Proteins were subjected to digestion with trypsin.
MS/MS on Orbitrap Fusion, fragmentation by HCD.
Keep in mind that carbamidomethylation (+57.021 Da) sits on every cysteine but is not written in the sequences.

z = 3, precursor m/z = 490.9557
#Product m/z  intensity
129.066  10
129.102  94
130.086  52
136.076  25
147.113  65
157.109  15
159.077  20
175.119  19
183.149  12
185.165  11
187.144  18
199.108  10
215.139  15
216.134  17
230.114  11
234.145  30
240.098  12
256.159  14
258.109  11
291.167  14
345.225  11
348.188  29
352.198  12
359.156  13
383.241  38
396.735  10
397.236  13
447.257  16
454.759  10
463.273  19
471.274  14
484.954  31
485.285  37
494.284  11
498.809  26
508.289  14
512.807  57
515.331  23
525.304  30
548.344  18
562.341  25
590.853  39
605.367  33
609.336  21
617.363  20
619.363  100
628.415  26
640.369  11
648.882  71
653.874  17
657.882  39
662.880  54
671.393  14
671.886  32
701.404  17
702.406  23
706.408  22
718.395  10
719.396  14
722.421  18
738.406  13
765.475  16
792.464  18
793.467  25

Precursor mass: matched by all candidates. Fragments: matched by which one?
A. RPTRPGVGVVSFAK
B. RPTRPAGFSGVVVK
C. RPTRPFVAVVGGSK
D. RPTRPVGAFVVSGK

C, RPTRPFVAVVGGSK. Matched b and y ions: 4 for A, 6 for B, 14 for C and 6 for D.

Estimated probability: 99%
Peak annotations: 129.10 (y1-H2O) | 130.09 (y1-NH3) | 147.11 (y1) | 199.11 (internal PT) | 216.13 (y2-H2O) | 234.15 (y2) | 256.16 (b4²⁺) | 291.17 (y3) | 348.19 (y4) | 447.26 (y5) | 454.76 (b8-NH3²⁺) | 463.27 (b8²⁺) | 484.95 (precursor-H2O³⁺) | 485.29 (precursor-NH3³⁺) | 494.28 (b4-NH3) | 512.81 (b9²⁺) | 562.34 (b10²⁺) | 590.85 (b11²⁺) | 617.36 (y7) | 619.36 (b12²⁺) | 648.88 (y13-H2O²⁺) | 653.87 (b13-H2O²⁺) | 657.88 (y13²⁺) | 662.88 (b13²⁺) | 738.41 (b6-NH3)